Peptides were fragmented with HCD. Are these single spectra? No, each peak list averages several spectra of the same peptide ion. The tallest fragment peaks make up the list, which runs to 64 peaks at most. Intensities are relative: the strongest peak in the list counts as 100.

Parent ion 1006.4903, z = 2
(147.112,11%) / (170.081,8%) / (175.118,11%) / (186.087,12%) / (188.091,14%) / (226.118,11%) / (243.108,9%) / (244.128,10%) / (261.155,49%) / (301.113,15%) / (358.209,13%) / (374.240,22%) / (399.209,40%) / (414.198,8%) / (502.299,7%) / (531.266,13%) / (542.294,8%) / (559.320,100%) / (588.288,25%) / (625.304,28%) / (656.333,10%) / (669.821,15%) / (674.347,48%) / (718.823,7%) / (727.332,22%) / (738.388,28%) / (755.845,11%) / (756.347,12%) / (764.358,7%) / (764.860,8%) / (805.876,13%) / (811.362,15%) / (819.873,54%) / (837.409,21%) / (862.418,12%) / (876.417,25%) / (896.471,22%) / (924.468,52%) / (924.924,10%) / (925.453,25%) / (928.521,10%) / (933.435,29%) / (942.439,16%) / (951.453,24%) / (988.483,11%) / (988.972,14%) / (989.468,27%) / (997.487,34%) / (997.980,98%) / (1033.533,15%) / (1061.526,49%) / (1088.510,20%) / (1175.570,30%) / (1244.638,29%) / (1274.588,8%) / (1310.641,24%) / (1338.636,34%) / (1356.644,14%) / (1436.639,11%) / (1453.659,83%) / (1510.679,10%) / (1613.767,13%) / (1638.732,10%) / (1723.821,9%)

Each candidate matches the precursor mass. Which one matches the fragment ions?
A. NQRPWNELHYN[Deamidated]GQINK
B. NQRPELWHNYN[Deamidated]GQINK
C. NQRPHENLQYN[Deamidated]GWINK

Which one? B, NQRPELWHNYN[Deamidated]GQINK. Totals of matched b and y ions: 23 for A, 30 for B and 11 for C.

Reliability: 0.99
Annotated peaks:
mz,ion
147.112,y1
261.155,y2
374.240,y3
502.299,y4
559.320,y5
674.347,y6
837.409,y7
951.453,y8
1088.510,y9
1274.588,y10
1613.767,y13
243.108,b2
399.209,b3
625.304,b5
738.388,b6
924.468,b7
1061.526,b8
531.266,b8 2+
1175.570,b9
588.288,b9 2+
1338.636,b10
669.821,b10 2+
1453.659,b11
727.332,b11 2+
1510.679,b12
755.845,b12 2+
1638.732,b13
819.873,b13 2+
876.417,b14 2+
933.435,b15 2+
244.128,y2-NH3
542.294,y5-NH3
1436.639,b11-NH3
718.823,b11-NH3 2+
811.362,b13-NH3 2+
924.924,b15-NH3 2+
896.471,a7
1033.533,a8
1310.641,a10
997.487,parent-H2O 2+
997.980,parent-NH3 2+
186.087,internal GQ
301.113,internal N[Deamidated]GQ
414.198,internal N[Deamidated]GQI
756.347,b12 2+ M+1